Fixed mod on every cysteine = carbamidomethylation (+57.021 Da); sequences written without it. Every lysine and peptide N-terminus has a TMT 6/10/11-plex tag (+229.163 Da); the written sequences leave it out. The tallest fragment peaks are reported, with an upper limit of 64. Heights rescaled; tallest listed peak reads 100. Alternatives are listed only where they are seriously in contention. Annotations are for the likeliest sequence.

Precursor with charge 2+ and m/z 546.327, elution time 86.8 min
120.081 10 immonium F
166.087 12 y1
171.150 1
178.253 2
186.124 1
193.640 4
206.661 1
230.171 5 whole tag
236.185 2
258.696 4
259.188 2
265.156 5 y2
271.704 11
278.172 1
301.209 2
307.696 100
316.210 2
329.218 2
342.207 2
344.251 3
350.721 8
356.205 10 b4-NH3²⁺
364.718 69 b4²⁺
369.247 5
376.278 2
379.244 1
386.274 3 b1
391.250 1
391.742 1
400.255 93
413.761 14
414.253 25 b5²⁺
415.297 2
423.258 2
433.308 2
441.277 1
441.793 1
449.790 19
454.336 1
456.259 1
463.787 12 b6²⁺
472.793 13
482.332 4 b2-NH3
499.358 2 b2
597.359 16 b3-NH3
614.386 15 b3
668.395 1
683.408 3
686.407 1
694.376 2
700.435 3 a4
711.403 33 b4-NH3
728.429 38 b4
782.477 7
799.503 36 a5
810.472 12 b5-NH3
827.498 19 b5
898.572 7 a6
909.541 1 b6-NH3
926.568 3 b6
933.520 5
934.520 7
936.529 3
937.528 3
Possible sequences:
1. RLDNVVF	99%
Calculated monoisotopic mass: 1090.6338 Da; Backbone bonds with an ion: 6 of 6; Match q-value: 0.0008; Source protein: Small ribosomal subunit protein uS4 (rpsD, B8G1Z3); Residues: 100-106; Peptide ends: one end was not made by the enzyme

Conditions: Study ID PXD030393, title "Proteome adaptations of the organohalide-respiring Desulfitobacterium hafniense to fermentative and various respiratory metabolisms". The biological source of the sample is Desulfitobacterium hafniense DCB-2. Digest: trypsin. Mass spectrometer Orbitrap Fusion Lumos, fragmentation HCD.